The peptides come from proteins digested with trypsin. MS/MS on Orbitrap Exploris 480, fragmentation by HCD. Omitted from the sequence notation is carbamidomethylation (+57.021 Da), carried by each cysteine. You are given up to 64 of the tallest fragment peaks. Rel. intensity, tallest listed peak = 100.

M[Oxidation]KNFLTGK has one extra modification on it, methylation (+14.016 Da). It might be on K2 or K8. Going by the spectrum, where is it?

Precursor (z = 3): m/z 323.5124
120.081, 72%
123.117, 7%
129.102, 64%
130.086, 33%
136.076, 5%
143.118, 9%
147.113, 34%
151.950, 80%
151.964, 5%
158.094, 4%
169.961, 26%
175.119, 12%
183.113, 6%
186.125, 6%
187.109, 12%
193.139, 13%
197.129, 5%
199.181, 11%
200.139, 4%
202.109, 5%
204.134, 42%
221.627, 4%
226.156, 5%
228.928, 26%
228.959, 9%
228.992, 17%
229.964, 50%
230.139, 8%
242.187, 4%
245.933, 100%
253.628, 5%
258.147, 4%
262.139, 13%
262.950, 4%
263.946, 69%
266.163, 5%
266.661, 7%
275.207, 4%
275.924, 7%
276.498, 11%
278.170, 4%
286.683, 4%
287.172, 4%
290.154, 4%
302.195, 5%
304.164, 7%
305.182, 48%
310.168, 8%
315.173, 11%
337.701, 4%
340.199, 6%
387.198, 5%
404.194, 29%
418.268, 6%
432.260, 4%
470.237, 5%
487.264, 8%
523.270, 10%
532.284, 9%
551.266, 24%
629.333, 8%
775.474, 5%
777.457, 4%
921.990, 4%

It sits on K2: M[Oxidation]K[Methyl]NFLTGK. The signal assigned to y1 at 147.113, y2 at 204.134 and y3 at 305.182 is compatible with K2 and not with K8.

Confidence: 90%
Peak assignments: 120.08 (F immonium) | 129.10 (y1-H2O) | 130.09 (y1-NH3) | 147.11 (y1) | 186.13 (y2-H2O) | 187.11 (y2-NH3) | 204.13 (y2) | 226.16 (b2-CH4SO) | 287.17 (y3-H2O) | 290.15 (b2) | 305.18 (y3) | 340.20 (b3-CH4SO) | 404.19 (b3) | 418.27 (y4) | 487.26 (b4-CH4SO) | 523.27 (a4) | 551.27 (b4)